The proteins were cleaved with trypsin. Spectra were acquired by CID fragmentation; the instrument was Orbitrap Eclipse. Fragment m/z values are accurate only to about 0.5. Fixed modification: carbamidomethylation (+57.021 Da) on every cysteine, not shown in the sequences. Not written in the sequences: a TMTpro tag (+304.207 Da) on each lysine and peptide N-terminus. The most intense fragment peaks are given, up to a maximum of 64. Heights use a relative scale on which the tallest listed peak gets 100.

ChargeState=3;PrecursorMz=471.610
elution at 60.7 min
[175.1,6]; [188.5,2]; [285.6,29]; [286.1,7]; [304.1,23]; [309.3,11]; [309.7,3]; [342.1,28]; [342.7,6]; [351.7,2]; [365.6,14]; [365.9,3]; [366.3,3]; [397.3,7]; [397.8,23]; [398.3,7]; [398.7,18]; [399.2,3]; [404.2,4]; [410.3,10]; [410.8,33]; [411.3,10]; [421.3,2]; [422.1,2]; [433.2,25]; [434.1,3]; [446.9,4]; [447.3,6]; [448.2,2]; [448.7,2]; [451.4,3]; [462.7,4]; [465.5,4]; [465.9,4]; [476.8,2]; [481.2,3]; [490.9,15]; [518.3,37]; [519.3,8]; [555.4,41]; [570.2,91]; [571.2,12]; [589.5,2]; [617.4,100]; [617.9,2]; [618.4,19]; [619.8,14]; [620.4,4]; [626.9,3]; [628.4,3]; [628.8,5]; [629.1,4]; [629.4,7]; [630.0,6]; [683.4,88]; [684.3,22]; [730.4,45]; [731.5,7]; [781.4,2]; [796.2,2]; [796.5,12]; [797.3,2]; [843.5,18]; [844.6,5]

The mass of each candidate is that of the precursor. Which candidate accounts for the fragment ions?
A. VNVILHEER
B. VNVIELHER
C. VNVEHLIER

The peptide is VNVILHEER (A).

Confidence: 99%
Matched peaks: 175.1 (y1) | 304.1 (y2) | 433.2 (y3) | 570.2 (y4) | 285.6 (y4^2+) | 683.4 (y5) | 342.1 (y5^2+) | 796.5 (y6) | 404.2 (b1) | 518.3 (b2) | 617.4 (b3) | 309.3 (b3^2+) | 730.4 (b4) | 365.6 (b4^2+) | 843.5 (b5) | 490.9 (b6^2+) | 555.4 (b7^2+) | 619.8 (b8^2+) | 434.1 (y3 isotope) | 519.3 (b2 isotope) | 571.2 (y4 isotope) | 684.3 (y5 isotope) | 731.5 (b4 isotope) | 797.3 (y6 isotope) | 844.6 (b5 isotope)